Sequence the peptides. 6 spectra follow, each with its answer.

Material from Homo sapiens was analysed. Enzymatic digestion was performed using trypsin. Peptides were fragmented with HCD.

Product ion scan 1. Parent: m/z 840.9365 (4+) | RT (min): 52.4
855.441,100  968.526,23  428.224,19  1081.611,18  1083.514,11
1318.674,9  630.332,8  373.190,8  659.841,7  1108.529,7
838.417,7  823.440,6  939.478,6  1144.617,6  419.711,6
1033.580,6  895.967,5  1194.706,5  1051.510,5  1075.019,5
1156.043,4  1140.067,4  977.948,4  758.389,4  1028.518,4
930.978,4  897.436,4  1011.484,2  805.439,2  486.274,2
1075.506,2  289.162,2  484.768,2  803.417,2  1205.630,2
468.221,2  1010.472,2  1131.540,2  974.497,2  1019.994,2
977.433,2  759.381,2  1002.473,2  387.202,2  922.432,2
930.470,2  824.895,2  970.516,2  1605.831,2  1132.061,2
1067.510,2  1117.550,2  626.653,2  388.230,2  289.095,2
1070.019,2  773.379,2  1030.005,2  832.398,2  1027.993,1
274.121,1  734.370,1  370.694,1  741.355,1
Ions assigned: y2 289.162 | y3 388.230 | y5 630.332 | y6 758.389 | y7 855.441 | y7(2+) 428.224 | y8 968.526 | y8(2+) 484.768 | y9 1081.611 | y10 1194.706 | b3 373.190 | b4 486.274 | b7 823.440 | b9 1033.580 | b14 1605.831 | b14(2+) 803.417 | b16(2+) 895.967 | b17(2+) 939.478 | b17(3+) 626.653 | b19(2+) 1083.514 | b20(2+) 1140.067 | y6-NH3 741.355 | y7-NH3 838.417 | y7-NH3(2+) 419.711 | b7-H2O 805.439 | b17-H2O(2+) 930.470 | b19-NH3(2+) 1075.019 | b20-NH3(2+) 1131.540 | int IC(+57.02) 274.121 | int C(+57.02)Q 289.095 | int IC(+57.02)I 387.202 | int PQNQ 468.221 | b17-H2O(2+) M+1 930.978
Shortlist: {"VIC(+57.02)ILSHPIKNTNDANSC(+57.02)QIIIPQNQVNR isolated at M+1": "90%"}
Formula: C142H239N45O45S2; Source protein: Rab GDP dissociation inhibitor beta (GDI2, P50395); Observed mass: 3359.717 Da (M+1 peak)

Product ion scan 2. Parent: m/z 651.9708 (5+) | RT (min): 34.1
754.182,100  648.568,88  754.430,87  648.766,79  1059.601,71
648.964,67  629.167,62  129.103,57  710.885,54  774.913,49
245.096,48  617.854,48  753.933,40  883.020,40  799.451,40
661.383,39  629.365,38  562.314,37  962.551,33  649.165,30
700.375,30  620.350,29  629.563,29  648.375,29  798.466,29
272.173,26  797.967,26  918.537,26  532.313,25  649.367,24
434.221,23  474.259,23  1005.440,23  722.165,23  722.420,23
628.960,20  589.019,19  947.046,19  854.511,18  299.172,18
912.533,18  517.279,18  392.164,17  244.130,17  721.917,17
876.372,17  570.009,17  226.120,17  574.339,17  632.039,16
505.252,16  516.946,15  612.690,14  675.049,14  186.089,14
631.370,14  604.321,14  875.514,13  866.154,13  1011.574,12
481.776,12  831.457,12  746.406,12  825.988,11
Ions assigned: y3 434.221 | y4 562.314 | y5 661.383 | y7 875.514 | y8 962.551 | y8(2+) 481.776 | y10(2+) 574.339 | y11(2+) 617.854 | y13(2+) 710.885 | y13(3+) 474.259 | y14(2+) 746.406 | y15(2+) 774.913 | y15(3+) 516.946 | y16(2+) 831.457 | b2 244.130 | b13(2+) 797.967 | b13(3+) 532.313 | b14(2+) 854.511 | b14(3+) 570.009 | b15(2+) 883.020 | b15(3+) 589.019 | b16(2+) 918.537 | b16(3+) 612.690 | b17(2+) 947.046 | b18(2+) 1011.574 | b2-H2O 226.120 | p-H2O(5+) 648.375 | p-NH3(5+) 648.568 | int GAG 186.089 | int LGAG 299.172 | y15(3+) M+1 517.279 | p-NH3(5+) M+1 648.766 | p-NH3(5+) M+2 648.964 | p-NH3(5+) M+3 649.165 | b13(2+) M+1 798.466
Shortlist: {"DKQVYRATHRLLLLGAGESGKSTIVKQMR": "90%"}
Formula: C141H243N45O41S; Source protein: Guanine nucleotide-binding protein G(s) subunit alpha isoforms short (GNAS, P63092); Observed mass: 3254.818 Da

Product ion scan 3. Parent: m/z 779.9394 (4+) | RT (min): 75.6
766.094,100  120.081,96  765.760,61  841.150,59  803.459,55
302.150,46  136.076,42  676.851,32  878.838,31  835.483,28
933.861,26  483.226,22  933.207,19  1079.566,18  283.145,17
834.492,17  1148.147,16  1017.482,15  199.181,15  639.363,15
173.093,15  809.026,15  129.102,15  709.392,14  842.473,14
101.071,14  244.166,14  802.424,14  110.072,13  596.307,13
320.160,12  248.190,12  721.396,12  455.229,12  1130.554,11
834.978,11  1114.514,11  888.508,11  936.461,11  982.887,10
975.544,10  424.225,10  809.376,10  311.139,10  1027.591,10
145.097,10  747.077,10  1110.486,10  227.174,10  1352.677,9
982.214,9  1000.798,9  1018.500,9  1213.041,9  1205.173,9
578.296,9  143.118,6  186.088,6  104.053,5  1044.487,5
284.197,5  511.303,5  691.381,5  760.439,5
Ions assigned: y8 888.508 | y15(2+) 834.978 | y22(2+) 1148.147 | y22(3+) 765.760 | y23(3+) 803.459 | y24(3+) 841.150 | y25(3+) 878.838 | y26(3+) 933.207 | y27(3+) 982.214 | b2 173.093 | b3 320.160 | b4 483.226 | b5 596.307 | b6 709.392 | y1-H2O 129.102 | b3-H2O 302.150 | b5-H2O 578.296 | b6-H2O 691.381 | b9-H2O 975.544 | a2 145.097 | a4 455.229 | int NA 186.088 | int LL-CO 199.181 | int LL 227.174 | int FY-CO 283.145 | int LIG 284.197 | int FY 311.139 | int FYL 424.225 | immonium F 120.081 | immonium Y 136.076 | y22(3+) M+1 766.094
Shortlist: {"ATFYLLIGNANAAKPDLDKVISLKEANVK": "90%"}
Formula: C142H234N36O42; Source protein: Mitochondrial import receptor subunit TOM70 (TOMM70, O94826); Observed mass: 3115.728 Da

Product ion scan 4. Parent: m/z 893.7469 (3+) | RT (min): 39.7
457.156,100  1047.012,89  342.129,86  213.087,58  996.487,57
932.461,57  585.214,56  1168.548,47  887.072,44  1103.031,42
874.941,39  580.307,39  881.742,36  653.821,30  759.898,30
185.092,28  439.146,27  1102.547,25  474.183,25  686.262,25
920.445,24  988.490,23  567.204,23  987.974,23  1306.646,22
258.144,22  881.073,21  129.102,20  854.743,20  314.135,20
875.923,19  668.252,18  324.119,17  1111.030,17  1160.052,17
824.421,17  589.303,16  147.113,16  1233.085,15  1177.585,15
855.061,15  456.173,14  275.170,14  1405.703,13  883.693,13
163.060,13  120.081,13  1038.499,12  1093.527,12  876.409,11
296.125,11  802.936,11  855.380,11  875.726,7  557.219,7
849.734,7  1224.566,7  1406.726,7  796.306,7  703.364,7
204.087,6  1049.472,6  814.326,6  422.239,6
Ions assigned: y1 147.113 | y2 275.170 | y3 422.239 | y5 580.307 | y9 920.445 | y11 1177.585 | y11(2+) 589.303 | y12 1306.646 | y12(2+) 653.821 | y13 1405.703 | y13(2+) 703.364 | y14(2+) 759.898 | y15(2+) 824.421 | y16(2+) 874.941 | y17(2+) 932.461 | y18(2+) 996.487 | y19(2+) 1047.012 | y20(2+) 1111.030 | y21(2+) 1168.548 | y22(2+) 1233.085 | y1-H2O 129.102 | y2-NH3 258.144 | y18-NH3(2+) 987.974 | y19-NH3(2+) 1038.499 | y21-NH3(2+) 1160.052 | y22-NH3(2+) 1224.566 | int EDQT 474.183 | immonium F 120.081
Shortlist: {"(+42.01)-DGEDQTQDTELVETRPAGDGTFQK": "90%"}
Formula: C110H171N31O47; Observed mass: 2678.219 Da

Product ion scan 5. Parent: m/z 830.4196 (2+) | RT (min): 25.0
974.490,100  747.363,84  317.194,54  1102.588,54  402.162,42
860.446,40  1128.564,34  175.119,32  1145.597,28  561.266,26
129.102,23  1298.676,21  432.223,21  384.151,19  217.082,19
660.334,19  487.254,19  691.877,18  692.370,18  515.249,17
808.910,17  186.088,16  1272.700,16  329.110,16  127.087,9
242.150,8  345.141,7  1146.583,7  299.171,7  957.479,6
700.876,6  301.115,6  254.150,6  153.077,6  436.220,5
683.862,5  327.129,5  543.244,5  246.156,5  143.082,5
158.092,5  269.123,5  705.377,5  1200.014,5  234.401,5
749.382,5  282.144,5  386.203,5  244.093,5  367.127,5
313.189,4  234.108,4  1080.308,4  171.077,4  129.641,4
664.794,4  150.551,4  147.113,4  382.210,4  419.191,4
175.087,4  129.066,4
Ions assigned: y1 175.119 | y2 246.156 | y3 317.194 | y4 432.223 | y5 561.266 | y6 660.334 | y7 747.363 | y8 860.446 | y9 974.490 | y10 1145.597 | b2 217.082 | b3 345.141 | b4 402.162 | b5 515.249 | y1-NH3 158.092 | y10-NH3 1128.564 | y12-NH3 1298.676 | b3-H2O 327.129 | b4-H2O 384.151 | a5 487.254 | int AA 143.082 | int QG 186.088 | int DQ 244.093 | int QGI 299.171 | int DQG 301.115
Shortlist: {"TDQGIK(+43.01)NLSVEDAAR": "99%"}
Formula: C67H114N22O27; Source protein: Catalase (CAT, P04040); Observed mass: 1658.825 Da

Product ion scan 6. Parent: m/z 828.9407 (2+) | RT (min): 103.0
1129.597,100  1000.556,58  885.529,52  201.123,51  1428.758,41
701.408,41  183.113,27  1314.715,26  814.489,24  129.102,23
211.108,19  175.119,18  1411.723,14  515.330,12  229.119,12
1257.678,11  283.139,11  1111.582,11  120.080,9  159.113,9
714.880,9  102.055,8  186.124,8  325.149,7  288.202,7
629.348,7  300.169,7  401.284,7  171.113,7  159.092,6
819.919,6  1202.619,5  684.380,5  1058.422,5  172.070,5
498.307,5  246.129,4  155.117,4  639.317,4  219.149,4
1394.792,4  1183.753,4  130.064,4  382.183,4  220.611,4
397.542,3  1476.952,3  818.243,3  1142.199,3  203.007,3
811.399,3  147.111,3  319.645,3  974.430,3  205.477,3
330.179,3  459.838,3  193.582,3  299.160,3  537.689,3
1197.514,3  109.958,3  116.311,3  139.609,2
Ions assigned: y1 175.119 | y2 288.202 | y3 401.284 | y4 515.330 | y5 701.408 | y6 814.489 | y7 885.529 | y8 1000.556 | y9 1129.597 | y10 1257.678 | y10(2+) 629.348 | y11 1314.715 | y12 1428.758 | y12(2+) 714.880 | b2 229.119 | y4-NH3 498.307 | y5-NH3 684.380 | y9-H2O 1111.582 | y12-NH3 1411.723 | b2-H2O 211.108 | b3-H2O 325.149 | b6-H2O 639.317 | a1 102.055 | a2 201.123 | int NG 172.070 | int GK 186.124 | int IW 300.169 | immonium W 159.092
Shortlist: {"(+42.01)-SVNGKEDAIWNLLR": "99%"}
Formula: C73H117N21O23; Source protein: Lactotransferrin (LTF, P02788); Observed mass: 1655.867 Da